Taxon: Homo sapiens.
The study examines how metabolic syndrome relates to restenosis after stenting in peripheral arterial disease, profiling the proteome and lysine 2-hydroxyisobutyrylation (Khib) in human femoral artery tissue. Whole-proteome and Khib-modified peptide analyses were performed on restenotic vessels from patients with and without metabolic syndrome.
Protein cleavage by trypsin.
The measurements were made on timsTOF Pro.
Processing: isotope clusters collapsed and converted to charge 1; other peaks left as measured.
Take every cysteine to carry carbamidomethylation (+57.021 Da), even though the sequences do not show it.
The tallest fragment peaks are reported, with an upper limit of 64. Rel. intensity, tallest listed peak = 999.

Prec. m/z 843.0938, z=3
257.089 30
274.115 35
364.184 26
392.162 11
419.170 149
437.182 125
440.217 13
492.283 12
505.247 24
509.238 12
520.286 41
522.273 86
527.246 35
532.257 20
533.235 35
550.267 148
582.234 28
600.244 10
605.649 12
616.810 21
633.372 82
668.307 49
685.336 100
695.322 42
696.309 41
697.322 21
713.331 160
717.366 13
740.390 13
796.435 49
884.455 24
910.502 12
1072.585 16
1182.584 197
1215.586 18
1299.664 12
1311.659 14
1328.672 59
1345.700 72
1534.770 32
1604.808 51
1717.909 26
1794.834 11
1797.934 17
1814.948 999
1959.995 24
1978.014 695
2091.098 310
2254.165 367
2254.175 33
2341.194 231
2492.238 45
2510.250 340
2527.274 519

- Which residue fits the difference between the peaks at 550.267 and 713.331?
  For a gap of 163.064, the match is tyrosine (Y), with residue mass 163.063.

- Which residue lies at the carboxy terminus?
  Lysine (K)

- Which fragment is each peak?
  492.283 (y(4)+); 884.455 (y(8)+); 1182.584 (y(11)+); 1604.808 (y(15)+); 1717.909 (y(16)+); 1814.948 (y(17)+); 1978.014 (y(18)+); 2091.098 (y(19)+); 2254.165 (y(20)+); 2341.194 (y(21)+); 437.182 (b(3)+); 550.267 (b(4)+); 713.331 (b(5)+); 616.810 (b(10)++); 1345.700 (b(11)+); 1797.934 (y(17)-NH3+); 1959.995 (y(18)-H2O+); 419.170 (b(3)-H2O+); 532.257 (b(4)-H2O+); 695.322 (b(5)-H2O+); 522.273 (a(4)+); 685.336 (a(5)+); 2527.274 (prec+); 440.217 (int(YLY)); 520.286 (int(PLATH)); 633.372 (int(PLATHI))

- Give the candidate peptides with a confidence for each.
    WSYLYPLATHIPNSGSFTFTPK (confidence 0.99)

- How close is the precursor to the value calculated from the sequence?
  Compared with the calculated m/z (843.0934), the error amounts to +0.5 ppm.

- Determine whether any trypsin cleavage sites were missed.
  Missed cleavages: none.